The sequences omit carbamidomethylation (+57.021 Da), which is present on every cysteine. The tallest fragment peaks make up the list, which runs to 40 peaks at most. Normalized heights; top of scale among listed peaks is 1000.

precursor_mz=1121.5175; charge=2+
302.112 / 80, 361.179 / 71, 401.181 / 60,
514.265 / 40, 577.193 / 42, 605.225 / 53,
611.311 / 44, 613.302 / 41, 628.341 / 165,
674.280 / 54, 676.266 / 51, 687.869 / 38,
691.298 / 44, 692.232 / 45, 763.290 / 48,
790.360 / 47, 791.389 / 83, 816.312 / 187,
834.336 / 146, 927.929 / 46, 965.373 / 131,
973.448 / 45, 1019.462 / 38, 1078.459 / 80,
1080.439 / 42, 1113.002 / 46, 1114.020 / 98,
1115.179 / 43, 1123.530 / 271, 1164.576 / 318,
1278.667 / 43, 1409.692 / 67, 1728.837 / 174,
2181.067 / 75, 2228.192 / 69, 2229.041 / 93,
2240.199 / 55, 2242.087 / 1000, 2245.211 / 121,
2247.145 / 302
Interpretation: VSECEASAMLPLECQYLNK - 90%
PTMs: only the fixed ones; Molecular formula: C94H152N24O33S3; Mass error: +4.0 ppm; Explained intensity: 20%; Bonds covered: 6 of 18; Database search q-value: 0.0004; Protein match: Negative elongation factor A (Nelfa, Q8BG30); Organism: Mus musculus; Stretches of unproven order: V1-E5, P11-K19
Fragment annotation: 1164.576 y9; 834.336 b8; 965.373 b9; 1078.459 b10; 605.225 b5; 676.266 b6; 763.290 b7; 1113.002 prec-NH3^2; 1019.462 y17-H2O^2

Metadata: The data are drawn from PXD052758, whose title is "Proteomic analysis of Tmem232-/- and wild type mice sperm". The sample originates from Mus musculus. The peptides result from digestion with trypsin. Instrument | timsTOF Pro. Where isotope peaks gave a fragment's charge, it was converted to its singly charged m/z.